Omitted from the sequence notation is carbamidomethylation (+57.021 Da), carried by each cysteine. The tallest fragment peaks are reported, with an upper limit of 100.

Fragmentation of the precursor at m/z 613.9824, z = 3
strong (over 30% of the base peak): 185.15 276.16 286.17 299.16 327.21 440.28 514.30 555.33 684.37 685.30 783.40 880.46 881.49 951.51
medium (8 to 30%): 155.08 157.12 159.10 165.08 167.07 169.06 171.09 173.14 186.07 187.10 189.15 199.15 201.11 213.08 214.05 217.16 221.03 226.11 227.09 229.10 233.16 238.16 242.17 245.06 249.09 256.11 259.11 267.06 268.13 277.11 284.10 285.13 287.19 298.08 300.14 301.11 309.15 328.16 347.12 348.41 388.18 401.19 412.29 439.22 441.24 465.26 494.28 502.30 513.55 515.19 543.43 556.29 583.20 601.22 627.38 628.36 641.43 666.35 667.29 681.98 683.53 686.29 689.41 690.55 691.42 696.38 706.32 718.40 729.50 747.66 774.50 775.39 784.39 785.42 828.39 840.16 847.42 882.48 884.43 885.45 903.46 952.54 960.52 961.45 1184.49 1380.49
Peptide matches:
* GVGIISEGNETVEDIAAR[Label:13C(6)15N(4)], confident
Mods: a heavy SILAC label on R18
Monoisotopic mass: 1838.9249 Da
Explained intensity: 36%
Backbone bonds with an ion: 9 of 17
Measured neutral mass: 1838.925 Da
Interpreted peaks:
ion	m/z
b2	157.12
y1-H2O	167.07
y1	185.15
b3	214.05
y2-H2O	238.16
y2	256.11
a4	299.16
b4-H2O or y3-H2O	309.15
y3 or b4	327.21
a5	412.29
y4 or b5	440.28
y5	555.33
y5 13C	556.29
y6-H2O	666.35
y6	684.37
y6 13C	685.30
y7	783.40
y7 13C	784.39
b17++	828.39
y8	884.43
y8 13C	885.45
y11	1184.49

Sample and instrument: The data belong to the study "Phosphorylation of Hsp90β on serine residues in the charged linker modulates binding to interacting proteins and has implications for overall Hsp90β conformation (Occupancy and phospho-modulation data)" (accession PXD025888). Sampled organism(s): Homo sapiens. Tandem mass spectra were obtained on Orbitrap Fusion. Fragments were measured at unit resolution, so match them within 0.5 m/z.